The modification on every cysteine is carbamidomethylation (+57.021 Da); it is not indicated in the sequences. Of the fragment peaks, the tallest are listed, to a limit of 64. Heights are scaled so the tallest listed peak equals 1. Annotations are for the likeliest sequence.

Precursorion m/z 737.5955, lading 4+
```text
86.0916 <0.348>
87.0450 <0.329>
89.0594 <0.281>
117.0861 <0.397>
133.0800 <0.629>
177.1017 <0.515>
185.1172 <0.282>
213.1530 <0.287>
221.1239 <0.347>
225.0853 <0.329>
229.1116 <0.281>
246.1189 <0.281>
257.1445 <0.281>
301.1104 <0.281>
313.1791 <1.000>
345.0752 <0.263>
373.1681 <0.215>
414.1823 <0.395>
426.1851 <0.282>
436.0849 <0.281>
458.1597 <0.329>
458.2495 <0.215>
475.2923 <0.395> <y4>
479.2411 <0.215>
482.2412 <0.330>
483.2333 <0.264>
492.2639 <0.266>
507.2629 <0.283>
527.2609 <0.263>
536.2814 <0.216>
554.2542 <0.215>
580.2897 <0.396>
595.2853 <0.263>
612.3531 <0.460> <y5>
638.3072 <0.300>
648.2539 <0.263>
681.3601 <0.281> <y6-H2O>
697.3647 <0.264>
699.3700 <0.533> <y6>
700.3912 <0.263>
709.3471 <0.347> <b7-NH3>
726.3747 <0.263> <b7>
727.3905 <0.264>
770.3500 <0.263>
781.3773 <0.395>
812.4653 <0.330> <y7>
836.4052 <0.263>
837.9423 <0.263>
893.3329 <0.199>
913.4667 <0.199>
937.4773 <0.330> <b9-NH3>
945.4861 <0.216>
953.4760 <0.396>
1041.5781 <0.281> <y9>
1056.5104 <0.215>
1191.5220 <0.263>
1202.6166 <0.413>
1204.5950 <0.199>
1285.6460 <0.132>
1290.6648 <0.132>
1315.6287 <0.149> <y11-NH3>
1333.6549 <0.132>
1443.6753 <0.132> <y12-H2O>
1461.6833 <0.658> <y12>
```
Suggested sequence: IAQIGNEIDCCIVEMCQTLSHSLQK (probable)
Monoisotopic mass: 2946.3708 Da
Precursor error: -6.1 ppm
Backbone bonds with an ion: 7 of 24
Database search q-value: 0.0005
From protein: Endonuclease MutS2 (mutS2, O25338)
Precursor neutral mass: 2946.353 Da

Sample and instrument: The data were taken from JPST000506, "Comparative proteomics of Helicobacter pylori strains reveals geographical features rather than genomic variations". Sample conditions: organism: Helicobacter pylori. The peptides come from proteins digested with trypsin.